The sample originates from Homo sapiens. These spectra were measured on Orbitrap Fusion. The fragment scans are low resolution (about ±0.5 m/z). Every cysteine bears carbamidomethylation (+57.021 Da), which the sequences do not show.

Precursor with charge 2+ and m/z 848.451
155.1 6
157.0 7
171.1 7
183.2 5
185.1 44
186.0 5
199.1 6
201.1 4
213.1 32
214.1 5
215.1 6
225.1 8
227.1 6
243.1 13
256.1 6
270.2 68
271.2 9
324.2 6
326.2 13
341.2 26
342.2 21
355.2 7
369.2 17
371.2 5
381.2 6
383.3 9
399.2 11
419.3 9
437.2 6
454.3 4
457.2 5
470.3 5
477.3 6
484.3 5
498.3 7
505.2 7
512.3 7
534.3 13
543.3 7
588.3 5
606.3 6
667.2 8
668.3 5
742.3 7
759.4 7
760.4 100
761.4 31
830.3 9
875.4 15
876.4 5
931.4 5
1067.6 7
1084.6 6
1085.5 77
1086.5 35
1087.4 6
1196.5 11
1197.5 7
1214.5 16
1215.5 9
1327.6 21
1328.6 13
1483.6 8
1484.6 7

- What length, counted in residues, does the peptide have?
  15 residues.

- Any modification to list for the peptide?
  Yes. Reportable: a heavy SILAC label on K15.

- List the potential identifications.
  VIGVLEPLDPEDYTK[+8.0142] (firm)

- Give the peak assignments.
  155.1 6 y1
157.0 7 unassigned
171.1 7 unassigned
183.2 5 unassigned
185.1 44 a2
186.0 5 unassigned
199.1 6 unassigned
201.1 4 unassigned
213.1 32 b2
214.1 5 unassigned
215.1 6 unassigned
225.1 8 unassigned
227.1 6 unassigned
243.1 13 unassigned
256.1 6 y2
270.2 68 b3
271.2 9 unassigned
324.2 6 unassigned
326.2 13 unassigned
341.2 26 a4
342.2 21 unassigned
355.2 7 unassigned
369.2 17 b4
371.2 5 unassigned
381.2 6 unassigned
383.3 9 unassigned
399.2 11 unassigned
419.3 9 y3
437.2 6 unassigned
454.3 4 a5
457.2 5 unassigned
470.3 5 unassigned
477.3 6 unassigned
484.3 5 unassigned
498.3 7 unassigned
505.2 7 unassigned
512.3 7 unassigned
534.3 13 y4
543.3 7 y9(2+)
588.3 5 unassigned
606.3 6 unassigned
667.2 8 unassigned
668.3 5 unassigned
742.3 7 unassigned
759.4 7 unassigned
760.4 100 y6
761.4 31 y6 isotope
830.3 9 unassigned
875.4 15 y7
876.4 5 y7 isotope
931.4 5 unassigned
1067.6 7 y9-H2O
1084.6 6 unassigned
1085.5 77 y9
1086.5 35 y9 isotope
1087.4 6 unassigned
1196.5 11 y10-H2O
1197.5 7 unassigned
1214.5 16 y10
1215.5 9 y10 isotope
1327.6 21 y11
1328.6 13 y11 isotope
1483.6 8 y13
1484.6 7 y13 isotope

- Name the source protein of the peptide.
  Elongation factor G, mitochondrial (GFM1, Q96RP9), residues 552 to 566.

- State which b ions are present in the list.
  b2, b3 and b4.